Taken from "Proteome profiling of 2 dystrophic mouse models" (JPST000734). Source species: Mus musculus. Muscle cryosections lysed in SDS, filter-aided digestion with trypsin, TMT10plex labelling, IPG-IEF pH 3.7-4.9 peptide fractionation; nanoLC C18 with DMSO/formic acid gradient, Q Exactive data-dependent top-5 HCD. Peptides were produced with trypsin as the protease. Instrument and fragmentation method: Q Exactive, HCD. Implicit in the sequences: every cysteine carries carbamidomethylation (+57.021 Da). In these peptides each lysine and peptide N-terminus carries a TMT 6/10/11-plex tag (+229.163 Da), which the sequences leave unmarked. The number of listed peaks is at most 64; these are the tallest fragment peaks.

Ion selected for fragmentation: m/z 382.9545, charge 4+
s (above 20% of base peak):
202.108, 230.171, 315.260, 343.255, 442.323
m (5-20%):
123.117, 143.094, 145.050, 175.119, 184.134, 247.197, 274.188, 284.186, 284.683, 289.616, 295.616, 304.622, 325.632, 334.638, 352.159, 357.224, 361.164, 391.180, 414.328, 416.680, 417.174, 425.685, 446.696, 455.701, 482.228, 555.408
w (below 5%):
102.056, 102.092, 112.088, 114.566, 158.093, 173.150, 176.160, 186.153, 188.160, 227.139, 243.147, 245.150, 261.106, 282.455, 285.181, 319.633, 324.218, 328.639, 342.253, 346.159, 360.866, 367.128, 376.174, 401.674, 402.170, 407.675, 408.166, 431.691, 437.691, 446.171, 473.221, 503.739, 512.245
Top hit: LVLELSGEM(+15.99)VR and a calcium ion in place of two protons (+37.947 Da), position not fixed by the fragments
Confidence: 90%
Other possibilities: none
Organism: Mus musculus
Precursor neutral mass: 1527.789 Da
Peak assignments: 102.056 is imm. E, 112.088 is imm. R-NH3, 158.093 is y1-NH3, 175.119 is y1, 230.171 is cleaved tag, 274.188 is y2, 315.260 is a1, 343.255 is b1, 357.224 is y3-CH4SO, 414.328 is a2, 442.323 is b2, 555.408 is b3